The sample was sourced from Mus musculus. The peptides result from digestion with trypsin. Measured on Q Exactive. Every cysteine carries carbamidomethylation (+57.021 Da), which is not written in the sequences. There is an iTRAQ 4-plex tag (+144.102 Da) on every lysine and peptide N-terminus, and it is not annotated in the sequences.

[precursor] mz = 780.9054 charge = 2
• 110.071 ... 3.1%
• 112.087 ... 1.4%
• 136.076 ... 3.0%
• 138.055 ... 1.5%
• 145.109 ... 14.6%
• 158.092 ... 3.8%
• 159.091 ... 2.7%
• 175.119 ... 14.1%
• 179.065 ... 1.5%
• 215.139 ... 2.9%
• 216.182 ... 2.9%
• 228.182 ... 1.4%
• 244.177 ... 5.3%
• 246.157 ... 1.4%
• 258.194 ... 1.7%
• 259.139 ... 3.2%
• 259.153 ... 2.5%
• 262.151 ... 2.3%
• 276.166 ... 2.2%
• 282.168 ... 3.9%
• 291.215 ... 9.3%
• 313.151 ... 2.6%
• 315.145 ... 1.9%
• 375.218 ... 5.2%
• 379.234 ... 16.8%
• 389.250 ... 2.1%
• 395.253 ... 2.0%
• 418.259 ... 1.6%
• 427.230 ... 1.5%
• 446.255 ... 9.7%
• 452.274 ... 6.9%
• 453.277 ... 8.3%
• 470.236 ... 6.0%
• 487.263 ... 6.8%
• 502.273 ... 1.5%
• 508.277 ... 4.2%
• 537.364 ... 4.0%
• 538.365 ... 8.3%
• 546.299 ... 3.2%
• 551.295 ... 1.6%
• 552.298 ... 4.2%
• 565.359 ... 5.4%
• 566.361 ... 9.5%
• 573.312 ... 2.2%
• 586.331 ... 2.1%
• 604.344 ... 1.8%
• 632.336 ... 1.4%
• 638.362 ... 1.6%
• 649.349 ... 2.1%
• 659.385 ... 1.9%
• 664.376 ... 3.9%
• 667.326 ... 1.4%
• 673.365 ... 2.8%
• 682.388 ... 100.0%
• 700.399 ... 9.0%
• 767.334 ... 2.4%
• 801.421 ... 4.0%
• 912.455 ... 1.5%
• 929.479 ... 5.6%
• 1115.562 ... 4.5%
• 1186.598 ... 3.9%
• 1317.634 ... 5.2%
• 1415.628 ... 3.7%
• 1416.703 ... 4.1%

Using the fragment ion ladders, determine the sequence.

The precursor ion (m/z 780.9054, charge 2+) has a neutral mass of 1559.796 Da.

y series, C-terminal end first, starting from the mass of water plus a proton (19.018):
y1 175.119: +156.101 = R
y2 246.157: +71.038 = A
y? 487.263: +241.106 = a gap, left open
y? 586.331: +99.068 = V
y? 673.365: +87.034 = S
y? 801.421: +128.056 = Q
y? 929.479: +128.058 = Q
y? 1115.562: +186.083 = W
y? 1186.598: +71.036 = A
y? 1317.634: +131.036 = M
Difference between MH+ and the last y ion: 243.17 = V with the terminal +144.10

b-ion ladder, read starting at the N-terminus, from a single proton (1.007):
b1 244.177: +243.170 = V with the terminal +144.10
b2 375.218: +131.041 = M
b3 446.255: +71.037 = A
b4 632.336: +186.081 = W

What the steps support is VMAWQQSV[241.106 Da]AR; they leave the rest open.

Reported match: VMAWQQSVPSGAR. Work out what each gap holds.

241.106 Da is PSG, whose residues add up to 241.106.
Whole peptide: calculated 1559.800 Da, measured 1559.796.

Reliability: 0.99
Explained peaks: 175.12 = y(1) +R, 246.16 = y(2) +A, 487.26 = y(5) +PSG, 586.33 = y(6) +V, 673.37 = y(7) +S, 801.42 = y(8) +Q, 929.48 = y(9) +Q, 1115.56 = y(10) +W, 1186.60 = y(11) +A, 1317.63 = y(12) +M, 244.18 = b(1) +V, 375.22 = b(2) +M, 446.26 = b(3) +A, 632.34 = b(4) +W, 158.09 = y(1)-NH3, 470.24 = y(5)-NH3, 912.46 = y(9)-NH3, 216.18 = a(1), 418.26 = a(3), 604.34 = a(4), 313.15 = int PSGA, 112.09 = immonium R-NH3, 159.09 = immonium W, 145.11 = cleaved tag